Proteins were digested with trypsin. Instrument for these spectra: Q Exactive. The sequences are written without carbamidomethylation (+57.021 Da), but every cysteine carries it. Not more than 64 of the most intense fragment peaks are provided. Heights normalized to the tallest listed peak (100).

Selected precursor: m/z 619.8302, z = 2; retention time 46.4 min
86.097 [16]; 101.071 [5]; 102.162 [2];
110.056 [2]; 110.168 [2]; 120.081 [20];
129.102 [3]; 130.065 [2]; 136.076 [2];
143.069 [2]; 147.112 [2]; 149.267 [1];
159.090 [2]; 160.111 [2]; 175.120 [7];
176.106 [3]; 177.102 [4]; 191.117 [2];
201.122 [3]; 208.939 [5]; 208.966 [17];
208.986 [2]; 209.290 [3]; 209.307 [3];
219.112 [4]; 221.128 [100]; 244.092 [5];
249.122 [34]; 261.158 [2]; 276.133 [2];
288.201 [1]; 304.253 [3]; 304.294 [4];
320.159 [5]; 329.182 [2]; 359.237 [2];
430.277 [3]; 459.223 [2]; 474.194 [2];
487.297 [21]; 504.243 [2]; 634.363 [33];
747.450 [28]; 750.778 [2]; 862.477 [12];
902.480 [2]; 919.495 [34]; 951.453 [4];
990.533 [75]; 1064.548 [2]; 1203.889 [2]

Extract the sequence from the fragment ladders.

Neutral precursor mass: 1237.646 Da, from m/z 619.8302 at charge 2+.

Start at 19.018 (water plus a proton) and follow the y series from the C-terminus:
y1 175.120: +156.102 = R
y2 288.201: +113.081 = L/I
y3 359.237: +71.036 = A
y4 430.277: +71.040 = A
y5 487.297: +57.020 = G
y6 634.363: +147.066 = F
y7 747.450: +113.087 = L/I
y8 862.477: +115.027 = D
y9 919.495: +57.018 = G
y10 990.533: +71.038 = A
Delta mass, final y ion to intact peptide (MH+): 248.12 = a gap consistent with F + T

b ladder as read from the N-terminus, with a proton (1.007) as the base:
b2 249.122: +248.115 = a gap consistent with F + T
b3 320.159: +71.037 = A
b 951.453: +631.294 = residues not identified by this step
b 1064.548: +113.095 = L/I
MH+ less water exceeds the last b ion by 156.09, corresponding to R

Combined: <gap 248.115>AGDLFGAALR. These steps give only the mass of each gap. I and L are not distinguished.

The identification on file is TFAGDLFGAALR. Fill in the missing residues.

248.115 = TF (calculated 248.116)
Peptide mass: 1237.646 Da (calculated).

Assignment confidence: 0.99
Fragment annotation: a2 (221.128); y10 (990.533); y9 (919.495); b2 (249.122); y6 (634.363); y7 (747.450); y5 (487.297); immonium F (120.081); immonium L/I (86.097); y8 (862.477); y1 (175.120); internal AGD (244.092); b3 (320.159); internal FA (219.112); b10 (951.453); y4 (430.277); y3 (359.237); b5-H2O (474.194); internal FA-CO (191.117); b11 (1064.548); internal LF (261.158); y9-NH3 (902.480); internal FAG (276.133); y2 (288.201)